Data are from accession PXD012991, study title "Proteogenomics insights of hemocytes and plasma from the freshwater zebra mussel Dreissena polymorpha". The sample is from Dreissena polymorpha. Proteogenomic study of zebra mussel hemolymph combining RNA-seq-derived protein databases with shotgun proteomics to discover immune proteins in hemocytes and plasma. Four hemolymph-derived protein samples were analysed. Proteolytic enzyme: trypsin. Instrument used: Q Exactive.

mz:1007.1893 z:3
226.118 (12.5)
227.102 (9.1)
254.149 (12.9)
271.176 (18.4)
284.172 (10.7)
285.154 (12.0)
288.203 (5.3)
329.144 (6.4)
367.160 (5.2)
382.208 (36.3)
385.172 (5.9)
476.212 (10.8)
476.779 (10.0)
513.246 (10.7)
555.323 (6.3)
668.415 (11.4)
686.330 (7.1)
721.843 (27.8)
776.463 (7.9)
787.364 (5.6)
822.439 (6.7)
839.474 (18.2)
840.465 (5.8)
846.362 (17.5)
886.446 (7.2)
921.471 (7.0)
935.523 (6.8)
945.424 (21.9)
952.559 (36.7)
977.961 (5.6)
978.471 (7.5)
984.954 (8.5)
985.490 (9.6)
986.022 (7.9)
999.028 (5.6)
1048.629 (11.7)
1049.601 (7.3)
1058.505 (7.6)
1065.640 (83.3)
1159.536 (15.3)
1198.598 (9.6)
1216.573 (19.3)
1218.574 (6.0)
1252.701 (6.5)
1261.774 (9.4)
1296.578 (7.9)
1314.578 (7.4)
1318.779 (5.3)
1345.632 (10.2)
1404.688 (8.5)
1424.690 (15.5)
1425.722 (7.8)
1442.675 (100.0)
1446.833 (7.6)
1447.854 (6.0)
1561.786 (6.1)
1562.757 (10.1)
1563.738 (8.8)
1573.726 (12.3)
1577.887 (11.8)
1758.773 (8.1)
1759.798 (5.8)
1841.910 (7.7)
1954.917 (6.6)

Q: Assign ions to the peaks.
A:
int PE: 227.102
int PVG: 254.149
y2+: 284.172
int IGN: 285.154
int PVGQ: 382.208
int PEGT: 385.172
b9++: 476.779
int PVGQM: 513.246
b5+: 555.323
b6+: 668.415
y5+: 686.330
y12++: 721.843
y13++: 787.364
b8-NH3+: 822.439
b8+: 839.474
y6+: 846.362
b9-NH3+: 935.523
y7+: 945.424
b9+: 952.559
y17++: 977.961
y17++ 13C: 978.471
b10-NH3+: 1048.629
y8+: 1058.505
b10+: 1065.640
y10+: 1216.573
b12+: 1261.774
b13+: 1318.779
y11+: 1345.632
y12-H2O+: 1424.690
y12+: 1442.675
b14+: 1446.833
y13+: 1573.726
b15+: 1577.887
y15+: 1758.773
y17+: 1954.917

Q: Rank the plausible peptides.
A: KANLQIGNILPVGQMPEGTIVC[Carbamidomethyl]C[Carbamidomethyl]LEHK
Match confidence: 99%